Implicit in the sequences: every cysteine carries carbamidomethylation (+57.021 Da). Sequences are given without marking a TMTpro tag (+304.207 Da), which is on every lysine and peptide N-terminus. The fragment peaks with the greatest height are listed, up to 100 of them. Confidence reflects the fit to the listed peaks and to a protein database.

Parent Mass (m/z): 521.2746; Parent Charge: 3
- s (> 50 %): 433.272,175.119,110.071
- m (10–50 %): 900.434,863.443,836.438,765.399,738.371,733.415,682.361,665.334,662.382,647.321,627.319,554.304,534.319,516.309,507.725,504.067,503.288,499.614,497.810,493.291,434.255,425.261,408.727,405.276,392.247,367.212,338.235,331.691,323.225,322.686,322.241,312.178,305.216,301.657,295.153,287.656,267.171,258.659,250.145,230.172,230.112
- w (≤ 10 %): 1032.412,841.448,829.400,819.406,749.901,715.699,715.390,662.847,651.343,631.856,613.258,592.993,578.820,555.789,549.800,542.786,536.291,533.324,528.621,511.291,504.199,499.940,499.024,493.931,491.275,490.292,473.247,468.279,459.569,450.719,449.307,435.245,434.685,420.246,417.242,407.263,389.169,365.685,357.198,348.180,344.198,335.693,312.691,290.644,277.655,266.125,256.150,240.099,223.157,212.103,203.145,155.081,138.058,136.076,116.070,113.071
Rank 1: QTQAM[Oxidation]QELHR - almost certain, 99%
Molecular formula: C58[13C]7H109N19[15N]2O21S; Calculated monoisotopic mass: 1560.8003 Da; Matched intensity: 43%; Backbone bonds with an ion: 9 of 9; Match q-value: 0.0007; Source protein: GTPase IMAP family member 4 (GIMAP4, Q9NUV9); Species: Homo sapiens; Neutral mass: 1560.802 Da
Peak assignments: immonium H at 110.071 | y1 at 175.119 | y4++ at 277.655 | y2-NH3 at 295.153 | intact tag at 305.216 | y2 at 312.178 | a1 at 405.276 | y3 at 425.261 | b1 at 433.272 | y7++ at 450.719 | precursor-CH4SO+++ at 499.940 | b2-H2O at 516.309 | b2 at 534.319 | y4-H2O at 536.291 | y4 at 554.304 | b3 at 662.382 | y5-NH3 at 665.334 | y5 at 682.361 | b4 at 733.415 | y6-CH4SO at 765.399 | y6 at 829.400 | y7-CH4SO at 836.438 | y7 at 900.434

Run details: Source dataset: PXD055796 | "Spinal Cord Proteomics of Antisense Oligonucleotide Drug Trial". This one is from Homo sapiens. The protein sample was treated with trypsin for digestion. Peptides were fragmented with HCD and the spectra were recorded on Orbitrap Astral.